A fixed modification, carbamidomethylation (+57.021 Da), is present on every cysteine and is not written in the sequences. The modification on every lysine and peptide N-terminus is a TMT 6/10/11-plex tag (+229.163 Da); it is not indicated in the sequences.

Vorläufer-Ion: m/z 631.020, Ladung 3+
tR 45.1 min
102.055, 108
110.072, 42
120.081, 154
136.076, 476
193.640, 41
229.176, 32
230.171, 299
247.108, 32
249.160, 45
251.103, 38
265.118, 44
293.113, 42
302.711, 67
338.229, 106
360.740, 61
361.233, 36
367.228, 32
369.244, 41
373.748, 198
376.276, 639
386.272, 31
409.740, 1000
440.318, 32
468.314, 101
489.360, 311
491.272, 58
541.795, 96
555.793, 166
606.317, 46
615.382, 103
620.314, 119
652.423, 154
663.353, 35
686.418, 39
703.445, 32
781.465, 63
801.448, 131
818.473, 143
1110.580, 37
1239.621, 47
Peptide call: AFIEGSFEEYLK [very weak]
Observed mass: 1890.038 Da
Fragment matches: {"376.276": "y1", "136.076": "Imm-Y", "489.360": "y2", "230.171": "tag ion", "120.081": "Imm-F", "652.423": "y3", "102.055": "Imm-E", "781.465": "y4", "1239.621": "b9", "1110.580": "b8"}

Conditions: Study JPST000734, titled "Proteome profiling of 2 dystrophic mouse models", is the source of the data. The sample derives from Mus musculus. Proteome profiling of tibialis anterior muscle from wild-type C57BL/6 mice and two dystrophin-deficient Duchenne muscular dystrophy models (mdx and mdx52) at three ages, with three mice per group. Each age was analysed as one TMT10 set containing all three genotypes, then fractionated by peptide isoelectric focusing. The sample: strain: C57BL/6 background; material: tibialis anterior muscle; health: mixed: healthy and Duchenne muscular dystrophy models; time: 80 weeks of age; multiplexed genotypes: wild type, mdx, mdx52 (3 mice each); fraction: IEF fraction 72. The sample was digested using trypsin. Instrument = Q Exactive; fragmentation = HCD.